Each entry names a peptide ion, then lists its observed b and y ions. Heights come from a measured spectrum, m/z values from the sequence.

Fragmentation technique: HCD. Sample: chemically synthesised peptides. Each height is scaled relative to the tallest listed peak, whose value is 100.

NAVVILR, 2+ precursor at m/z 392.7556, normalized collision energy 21
175.12=3 [y1] 186.09=41 [b2] 250.68=3 [y4^2] 285.16=37 [b3]
288.20=6 [y2] 300.22=4 [y5^2] 335.73=1 [y6^2] 401.29=26 [y3]
497.31=1 [b5] 500.36=100 [y4] 599.42=81 [y5] 610.39=1 [b6]
670.46=6 [y6]

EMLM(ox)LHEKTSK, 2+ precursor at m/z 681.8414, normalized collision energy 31
147.11=38 [y1] 234.14=48 [y2] 261.09=72 [b2] 335.19=43 [y3]
374.17=32 [b3] 463.29=30 [y4] 495.26=33 [y8^2] 521.21=12 [b4]
551.80=64 [y9^2] 592.33=47 [y5] 617.32=31 [y10^2] 729.39=100 [y6]
842.47=60 [y7] 900.40=11 [b7] 989.51=32 [y8] 1102.59=37 [y9]

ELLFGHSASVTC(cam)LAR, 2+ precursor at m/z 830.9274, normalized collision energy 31
175.12=13 [y1] 243.13=100 [b2] 356.22=40 [b3] 551.28=13 [y10^2]
579.79=20 [y11^2] 620.32=10 [y5] 653.32=9 [y12^2] 697.37=23 [b6]
719.39=10 [y6] 806.42=38 [y7] 877.46=54 [y8] 964.49=74 [y9]
1101.55=33 [y10] 1158.57=35 [y11]

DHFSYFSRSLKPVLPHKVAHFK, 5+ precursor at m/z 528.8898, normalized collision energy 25
147.11=24 [y1] 201.12=46 [y5^3] 253.09=59 [b2] 294.18=16 [y2]
365.22=23 [y6^2] 400.16=11 [b3] 424.92=84 [y11^3] 433.75=9 [y7^2]
482.28=41 [y8^2] 489.25=17 [b12^3] 502.28=28 [y4] 538.82=17 [y9^2]
559.96=26 [b14^3] 564.25=11 [b9^2] 601.35=36 [y5] 620.79=29 [b10^2]
636.88=100 [y11^2] 638.00=32 [b16^3]

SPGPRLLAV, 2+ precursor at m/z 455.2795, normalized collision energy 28
118.09=49 [y1] 185.09=27 [b2] 189.12=45 [y2] 242.11=8 [b3]
304.68=7 [b6^2] 334.73=2 [y6^2] 361.22=24 [b7^2] 363.24=3 [y7^2]
396.74=24 [b8^2] 411.76=82 [y8^2] 495.27=4 [b5] 668.45=32 [y6]
721.44=66 [b7] 725.47=100 [y7] 792.47=80 [b8] 822.52=8 [y8]

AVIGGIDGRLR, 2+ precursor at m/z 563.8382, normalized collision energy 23
171.11=16 [b2] 175.12=35 [y1] 422.24=30 [y8^2] 478.79=61 [y9^2]
501.33=100 [y4] 626.35=41 [b7] 843.48=17 [y8] 952.56=26 [b10]

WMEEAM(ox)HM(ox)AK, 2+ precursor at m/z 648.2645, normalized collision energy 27
147.11=10 [y1] 218.15=24 [y2] 318.13=38 [b2] 365.19=29 [y3]
447.17=18 [b3] 489.70=30 [y8^2] 502.24=39 [y4] 555.22=70 [y9^2]
720.32=24 [y6] 849.36=38 [y7] 978.40=100 [y8] 1109.44=34 [y9]

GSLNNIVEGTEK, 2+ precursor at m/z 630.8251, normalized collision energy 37
145.06=7 [b2] 147.11=16 [y1] 258.14=23 [b3] 276.16=18 [y2]
331.67=1 [y6^2] 372.19=5 [b4] 377.20=15 [y3] 434.22=63 [y4]
486.23=3 [b5] 563.27=66 [y5] 599.31=3 [b6] 662.34=100 [y6]
698.38=1 [b7] 775.42=25 [y7] 889.46=19 [y8] 985.49=2 [b10]
1003.51=19 [y9] 1114.54=1 [b11] 1116.59=1 [y10]

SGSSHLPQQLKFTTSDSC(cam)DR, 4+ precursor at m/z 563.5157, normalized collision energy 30
145.06=19 [b2] 175.12=29 [y1] 269.11=20 [y4^2] 290.15=19 [y2]
326.62=5 [y5^2] 370.14=4 [y6^2] 397.69=11 [b8^2] 450.18=57 [y3]
456.18=13 [b5] 461.72=9 [b9^2] 471.25=7 [b13^3] 537.21=100 [y4]
569.27=51 [b6] 644.98=7 [y16^3] 652.24=68 [y5] 665.31=11 [y11^2]
666.32=13 [b7] 703.00=15 [y18^3] 706.37=27 [b13^2] 722.01=14 [y19^3]
729.34=13 [y12^2] 739.27=51 [y6] 794.38=18 [b8] 840.32=13 [y7]
841.89=20 [y14^2] 857.92=15 [b16^2] 898.44=8 [y15^2] 922.44=11 [b9]
1035.52=18 [b10]

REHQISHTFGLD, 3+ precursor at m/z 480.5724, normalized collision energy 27
134.04=30 [y1] 212.11=2 [b3^2] 247.13=6 [y2] 276.14=8 [b4^2]
286.15=2 [b2] 304.15=1 [y3] 332.68=1 [b5^2] 376.20=1 [b6^2]
423.21=11 [b3] 444.73=10 [b7^2] 445.22=6 [y8^2] 451.22=1 [y4]
495.25=16 [b8^2] 551.27=5 [b4] 552.27=1 [y5] 568.78=7 [b9^2]
597.29=100 [b10^2] 653.84=11 [b11^2] 664.35=5 [b5] 751.38=5 [b6]
776.36=2 [y7] 888.44=2 [b7] 889.44=3 [y8]

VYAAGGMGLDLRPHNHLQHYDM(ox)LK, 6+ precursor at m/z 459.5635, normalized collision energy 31
147.11=45 [y1] 260.20=8 [y2] 263.14=35 [b2] 334.18=37 [b3]
405.21=12 [b4] 407.23=17 [y3] 462.23=10 [b5] 518.26=13 [b15^3]
519.26=20 [b6] 522.26=27 [y4] 532.27=10 [y8^2] 606.65=33 [y14^3]
644.99=89 [y15^3] 651.34=100 [b13^2] 685.32=22 [y5] 701.69=38 [y17^3]
822.38=22 [y6] 950.44=7 [y7]

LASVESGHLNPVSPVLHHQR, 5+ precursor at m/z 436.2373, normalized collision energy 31
175.12=14 [y1] 185.13=32 [b2] 220.62=2 [y3^2] 272.16=9 [b3]
289.15=12 [y4^2] 296.17=6 [y7^3] 303.18=11 [y2] 345.69=16 [y5^2]
371.23=2 [b4] 395.23=9 [y6^2] 440.24=37 [y3] 443.75=55 [y7^2]
447.74=2 [b9^2] 487.27=100 [y8^2] 504.76=31 [b10^2] 511.95=2 [y13^3]
553.29=2 [b11^2] 559.97=2 [y15^3] 577.30=49 [y4] 585.33=4 [y10^2]
602.98=2 [y16^3] 642.35=2 [y11^2] 690.38=38 [y5] 781.38=2 [b8]
789.45=13 [y6] 886.50=5 [y7] 894.47=3 [b9] 973.53=3 [y8]
1008.51=11 [b10]

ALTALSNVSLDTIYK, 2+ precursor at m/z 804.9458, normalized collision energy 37
147.11=45 [y1] 185.13=100 [b2] 286.18=66 [b3] 310.18=64 [y2]
357.21=25 [b4] 423.26=12 [y3] 524.31=27 [y4] 639.33=30 [y5]
839.45=40 [y7] 1052.56=13 [y9] 1139.59=40 [y10]

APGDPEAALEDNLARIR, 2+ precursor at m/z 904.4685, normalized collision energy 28
169.10=1 [b2] 175.12=2 [y1] 288.20=1 [y2] 341.15=2 [b4]
438.20=1 [b5] 444.30=1 [y3] 515.34=1 [y4] 567.24=1 [b6]
585.83=1 [y10^2] 621.35=3 [y11^2] 628.43=1 [y5] 638.28=1 [b7]
709.32=1 [b8] 734.40=100 [y13^2] 742.47=7 [y6] 791.91=1 [y14^2]
817.41=1 [b16^2] 820.42=7 [y15^2] 822.40=1 [b9] 857.50=1 [y7]
868.95=1 [y16^2] 951.44=1 [b10] 986.54=1 [y8] 1066.47=2 [b11]
1099.62=1 [y9] 1170.66=1 [y10] 1241.70=1 [y11] 1467.79=1 [y13]
1520.73=1 [b15] 1633.82=1 [b16] 1639.84=1 [y15]